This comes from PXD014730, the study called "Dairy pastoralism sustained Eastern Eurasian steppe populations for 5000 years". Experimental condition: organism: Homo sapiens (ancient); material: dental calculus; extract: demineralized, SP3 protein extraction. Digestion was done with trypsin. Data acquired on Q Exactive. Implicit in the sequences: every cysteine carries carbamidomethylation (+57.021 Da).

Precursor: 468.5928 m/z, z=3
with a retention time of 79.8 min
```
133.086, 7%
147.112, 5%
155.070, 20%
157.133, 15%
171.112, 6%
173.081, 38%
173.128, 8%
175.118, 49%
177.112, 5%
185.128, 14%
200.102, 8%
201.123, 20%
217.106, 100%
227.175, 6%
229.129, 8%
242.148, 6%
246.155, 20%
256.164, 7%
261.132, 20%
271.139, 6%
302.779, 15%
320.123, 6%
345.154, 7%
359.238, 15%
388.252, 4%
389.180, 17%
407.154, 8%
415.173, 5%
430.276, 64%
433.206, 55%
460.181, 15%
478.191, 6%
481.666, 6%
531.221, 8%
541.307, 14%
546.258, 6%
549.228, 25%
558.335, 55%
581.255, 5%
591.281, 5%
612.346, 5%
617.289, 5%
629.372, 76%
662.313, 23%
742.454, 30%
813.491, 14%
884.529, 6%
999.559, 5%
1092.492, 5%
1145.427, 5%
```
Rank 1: ISGFDAAIAQALAR [almost certain, 99%]
PTMs: none; Calculated mass: 1402.7569 Da; Precursor mass error: -0.2 ppm; Matched intensity: 54%; Precursor neutral mass: 1402.757 Da
Peak labels:
m/z 157.133: int(AI-28)
m/z 173.128: a2
m/z 175.118: y1
m/z 185.128: int(AI)
m/z 200.102: int(AQ)
m/z 201.123: b2
m/z 229.129: y2-17
m/z 246.155: y2
m/z 256.164: int(AAI)
m/z 271.139: int(AQA)
m/z 320.123: int(GFD)
m/z 359.238: y3
m/z 407.154: int(SGFD)
m/z 430.276: y4
m/z 541.307: y5-17
m/z 558.335: y5
m/z 591.281: b6
m/z 612.346: y6-17
m/z 629.372: y6
m/z 662.313: b7
m/z 742.454: y7
m/z 813.491: y8
m/z 884.529: y9
m/z 999.559: y10